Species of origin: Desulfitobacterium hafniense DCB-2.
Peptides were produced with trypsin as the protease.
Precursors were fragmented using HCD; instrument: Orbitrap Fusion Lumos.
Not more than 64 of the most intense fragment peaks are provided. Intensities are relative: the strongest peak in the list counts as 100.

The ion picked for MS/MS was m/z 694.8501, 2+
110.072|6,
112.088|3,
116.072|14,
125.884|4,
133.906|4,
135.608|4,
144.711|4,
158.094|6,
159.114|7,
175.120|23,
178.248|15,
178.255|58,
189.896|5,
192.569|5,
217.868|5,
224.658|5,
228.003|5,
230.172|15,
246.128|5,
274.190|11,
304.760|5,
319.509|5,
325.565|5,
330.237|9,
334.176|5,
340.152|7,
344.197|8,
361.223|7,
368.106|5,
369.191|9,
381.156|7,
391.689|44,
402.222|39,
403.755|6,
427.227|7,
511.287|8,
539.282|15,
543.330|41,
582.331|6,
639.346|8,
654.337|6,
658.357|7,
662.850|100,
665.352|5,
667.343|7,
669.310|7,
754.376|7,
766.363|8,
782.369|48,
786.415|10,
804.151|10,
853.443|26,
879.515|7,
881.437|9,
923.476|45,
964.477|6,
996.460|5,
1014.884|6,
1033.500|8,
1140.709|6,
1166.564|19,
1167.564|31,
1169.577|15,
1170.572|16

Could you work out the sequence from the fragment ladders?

At charge 2+, a precursor m/z of 694.8501 gives a neutral mass of 1387.686 Da.

y series, C-terminal end first, starting from the mass of water plus a proton (19.018):
y1 175.120: +156.102 = R
y2 274.190: +99.070 = V
y3 361.223: +87.033 = S
Final y -> MH+: 1027.47 = a gap of unknown composition

In the b series, reading runs from the N-terminus and begins at a proton (1.007):
b2 402.222: +401.215 = a gap (could be D + G, after taking off the terminal +229.16, in either order)
b3 539.282: +137.060 = H
b4 667.343: +128.061 = Q
b5 782.369: +115.026 = D
b6 881.437: +99.068 = V

From b 881.437, y 361.223 and the neutral mass: 147.04 = M(+15.99)

Partial sequence: <401.215>HQDVM[+15.9949]SVR.

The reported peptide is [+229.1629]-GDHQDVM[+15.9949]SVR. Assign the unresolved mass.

Gap 401.215 -> [+229.1629]-GD (401.211)
Its calculated mass is 1387.672 Da, and the precursor gives 1387.686.

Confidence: 99%
Marked peaks: 175.120 is y1 | 274.190 is y2 | 361.223 is y3 | 402.222 is b2 | 539.282 is b3 | 667.343 is b4 | 782.369 is b5 | 391.689 is b5²⁺ | 881.437 is b6 | 158.094 is y1-NH3 | 344.197 is y3-NH3 | 543.330 is y5-CH4SO | 658.357 is y6-CH4SO | 786.415 is y7-CH4SO | 923.476 is y8-CH4SO | 964.477 is b7-CH4SO | 511.287 is a3 | 639.346 is a4 | 754.376 is a5 | 853.443 is a6 | 662.850 is prec-CH4SO²⁺ | 381.156 is internal-DHQ | 110.072 is immonium H | 112.088 is immonium R-NH3 | 230.172 is cleaved tag